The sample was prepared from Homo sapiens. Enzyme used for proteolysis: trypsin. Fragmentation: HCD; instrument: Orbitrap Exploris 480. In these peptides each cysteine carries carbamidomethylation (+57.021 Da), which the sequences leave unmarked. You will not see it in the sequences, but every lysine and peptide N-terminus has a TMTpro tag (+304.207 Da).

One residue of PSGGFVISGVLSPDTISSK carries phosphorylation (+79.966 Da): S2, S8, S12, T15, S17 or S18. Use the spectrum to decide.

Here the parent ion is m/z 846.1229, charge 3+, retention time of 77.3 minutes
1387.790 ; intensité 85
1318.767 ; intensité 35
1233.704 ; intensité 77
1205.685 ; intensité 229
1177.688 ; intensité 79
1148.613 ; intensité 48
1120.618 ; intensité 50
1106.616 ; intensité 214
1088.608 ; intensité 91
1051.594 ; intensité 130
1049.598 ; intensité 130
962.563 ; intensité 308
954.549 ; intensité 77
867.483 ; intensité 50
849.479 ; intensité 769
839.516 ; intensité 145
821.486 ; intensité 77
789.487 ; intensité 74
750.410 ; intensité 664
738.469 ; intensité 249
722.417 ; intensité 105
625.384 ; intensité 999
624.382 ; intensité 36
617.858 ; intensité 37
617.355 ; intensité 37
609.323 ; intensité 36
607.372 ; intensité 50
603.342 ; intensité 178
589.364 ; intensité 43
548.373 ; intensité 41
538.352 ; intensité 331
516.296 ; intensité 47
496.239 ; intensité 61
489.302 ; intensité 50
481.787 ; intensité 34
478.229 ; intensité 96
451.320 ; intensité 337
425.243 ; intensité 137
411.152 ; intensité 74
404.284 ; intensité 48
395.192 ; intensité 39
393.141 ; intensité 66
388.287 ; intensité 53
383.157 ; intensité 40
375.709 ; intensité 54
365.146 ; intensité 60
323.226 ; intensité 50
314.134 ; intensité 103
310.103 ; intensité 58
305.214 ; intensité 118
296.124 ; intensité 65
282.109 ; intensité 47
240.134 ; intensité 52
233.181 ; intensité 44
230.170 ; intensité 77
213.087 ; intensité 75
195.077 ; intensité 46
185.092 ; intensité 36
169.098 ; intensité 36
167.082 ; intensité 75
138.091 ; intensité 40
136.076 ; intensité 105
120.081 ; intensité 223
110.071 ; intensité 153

Site: S12. Peptide: PSGGFVISGVLS(+79.97)PDTISSK. The site that agrees with y5 at 839.516, y6 at 954.549 and y7 at 1051.594 is S12 and not T15. For b8 at 1049.598, b9 at 1106.616 and b10 at 1205.685, S12 gives a match and placement on S8 gives none. Compatible with y3 at 625.384, y4 at 738.469 and y5 at 839.516: S12. Not compatible: S17.

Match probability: 99%
Fragment ions:
120.081 Imm-F
185.092 PD-CO internal
213.087 PD internal
296.124 PDT-H2O internal
305.214 cleaved tag
314.134 PDT internal
451.320 y1
489.302 b2
538.352 y2
603.342 b4
607.372 y3-H2O
617.355 y9-H3PO4(2+)
617.858 y9-H3PO4(2+) iso1
625.384 y3
722.417 a5
738.469 y4
750.410 b5
821.486 a6
839.516 y5
849.479 b6
954.549 y6
962.563 b7
1049.598 b8
1051.594 y7
1088.608 b9-H2O
1106.616 b9
1120.618 y8-H3PO4
1177.688 a10
1205.685 b10
1233.704 y9-H3PO4
1318.767 b11
1387.790 b12-H3PO4